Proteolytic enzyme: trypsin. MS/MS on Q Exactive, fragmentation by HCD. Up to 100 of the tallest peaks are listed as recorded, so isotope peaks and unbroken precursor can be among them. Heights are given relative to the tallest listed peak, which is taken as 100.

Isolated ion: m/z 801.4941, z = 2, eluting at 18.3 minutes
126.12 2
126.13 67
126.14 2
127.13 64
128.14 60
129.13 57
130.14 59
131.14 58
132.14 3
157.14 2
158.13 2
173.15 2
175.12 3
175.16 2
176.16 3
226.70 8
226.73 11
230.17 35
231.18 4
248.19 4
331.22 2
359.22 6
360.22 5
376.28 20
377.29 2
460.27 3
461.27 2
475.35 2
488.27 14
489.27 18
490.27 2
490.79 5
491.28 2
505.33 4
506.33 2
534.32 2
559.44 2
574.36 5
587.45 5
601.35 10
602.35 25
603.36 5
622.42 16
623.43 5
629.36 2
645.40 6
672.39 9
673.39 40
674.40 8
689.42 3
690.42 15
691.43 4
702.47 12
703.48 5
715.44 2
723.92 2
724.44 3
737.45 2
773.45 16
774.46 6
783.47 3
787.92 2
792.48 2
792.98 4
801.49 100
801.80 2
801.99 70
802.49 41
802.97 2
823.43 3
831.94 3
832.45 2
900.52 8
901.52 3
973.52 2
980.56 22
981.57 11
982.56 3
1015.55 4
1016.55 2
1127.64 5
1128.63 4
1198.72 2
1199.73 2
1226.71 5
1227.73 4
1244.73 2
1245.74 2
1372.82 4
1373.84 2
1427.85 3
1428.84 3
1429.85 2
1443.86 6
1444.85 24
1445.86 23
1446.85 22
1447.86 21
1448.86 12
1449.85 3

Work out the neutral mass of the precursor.
Multiplying (m/z − 1.00728) by 2 gives a neutral mass of 1600.974 Da.

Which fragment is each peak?
126.12  reporter ion
126.13  reporter ion
127.13  reporter ion
128.14  reporter ion
129.13  reporter ion
130.14  reporter ion
131.14  reporter ion
132.14  reporter ion iso1
230.17  intact tag
231.18  intact tag iso1
376.28  y1
377.29  y1 iso1
475.35  y2
490.79  b4^2
491.28  b4^2 iso1
559.44  a1
587.45  b1
622.42  y3
623.43  y3 iso1
702.47  b2
703.48  b2 iso1
737.45  y4
792.48  parent-H2O^2
792.98  parent-NH3^2
801.49  parent^2
801.99  parent^2 iso1
802.49  parent^2 iso2
900.52  y5
901.52  y5 iso1
980.56  b4
981.57  b4 iso1
982.56  b4 iso2
1015.55  y6
1016.55  y6 iso1
1127.64  b5
1128.63  b5 iso1
1198.72  a6
1199.73  a6 iso1
1226.71  b6
1227.73  b6 iso1

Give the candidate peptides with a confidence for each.
* (tmt)-K(tmt)DYDFVK(tmt) (99%)

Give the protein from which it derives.
Chloroplast stem-loop binding protein of 41 kDa b, chloroplastic (CSP41B, Q9SA52), residues 117 to 123 (shared; other genes: 1).

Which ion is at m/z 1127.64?
That peak, m/z 1127.64, is b5: the first 5 residues (KDYDF), charge 1+.